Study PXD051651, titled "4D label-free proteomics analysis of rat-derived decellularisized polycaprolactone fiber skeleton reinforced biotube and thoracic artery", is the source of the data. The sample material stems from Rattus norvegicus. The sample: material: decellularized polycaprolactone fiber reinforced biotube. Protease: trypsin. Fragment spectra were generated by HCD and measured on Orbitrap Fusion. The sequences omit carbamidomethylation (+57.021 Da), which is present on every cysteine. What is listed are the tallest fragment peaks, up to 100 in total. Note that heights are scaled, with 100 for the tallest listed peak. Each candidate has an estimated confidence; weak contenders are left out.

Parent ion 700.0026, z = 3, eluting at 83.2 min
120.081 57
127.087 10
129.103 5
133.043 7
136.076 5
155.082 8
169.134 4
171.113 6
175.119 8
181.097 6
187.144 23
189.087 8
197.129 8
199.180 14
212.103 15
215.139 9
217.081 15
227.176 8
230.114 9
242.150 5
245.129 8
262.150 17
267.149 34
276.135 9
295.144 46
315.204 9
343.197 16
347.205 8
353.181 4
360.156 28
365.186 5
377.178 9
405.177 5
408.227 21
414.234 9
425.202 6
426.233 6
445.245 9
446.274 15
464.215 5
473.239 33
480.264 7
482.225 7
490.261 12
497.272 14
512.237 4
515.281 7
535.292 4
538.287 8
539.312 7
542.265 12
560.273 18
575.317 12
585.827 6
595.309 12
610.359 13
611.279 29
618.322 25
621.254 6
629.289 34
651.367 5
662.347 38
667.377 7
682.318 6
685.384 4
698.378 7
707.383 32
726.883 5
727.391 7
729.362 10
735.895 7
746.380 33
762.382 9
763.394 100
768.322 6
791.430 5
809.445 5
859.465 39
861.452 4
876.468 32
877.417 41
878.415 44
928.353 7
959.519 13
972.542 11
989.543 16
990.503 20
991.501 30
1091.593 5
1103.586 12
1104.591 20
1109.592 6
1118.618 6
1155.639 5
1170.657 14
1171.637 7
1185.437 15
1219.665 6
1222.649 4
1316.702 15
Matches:
* SEFQEFCPTILQQLDSR (very high, 99%)
PTMs: only the fixed ones; Calculated monoisotopic mass: 2096.9837 Da; Backbone bonds with an ion: 12 of 16; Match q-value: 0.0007; Order not shown by the fragments: S1-E2, F3-E5, P8-T9
Explained peaks: 120.081 imm F, 133.043 imm C(cam), 175.119 y1, 189.087 a2, 217.081 b2, 262.150 y2, 360.156 y3-NH3, 377.178 y3, 405.177 internal EFQ, 473.239 y4-NH3, 490.261 y4, 585.827 y10++, 618.322 y5, 621.254 b5, 729.362 y6-NH3, 746.380 y6, 768.322 b6, 859.465 y7, 928.353 b7, 972.542 y8, 1170.657 y10
Probably mixed in: ASALATIGPPTELITSEVTAR [z=3] - 230.114 b3, 343.197 b4, 347.205 y3, 414.234 b5, 446.274 y4, 515.281 b6, 575.317 y5, 662.347 y6, 685.384 b8, 763.394 y7, 1109.592 b12, 1316.702 y12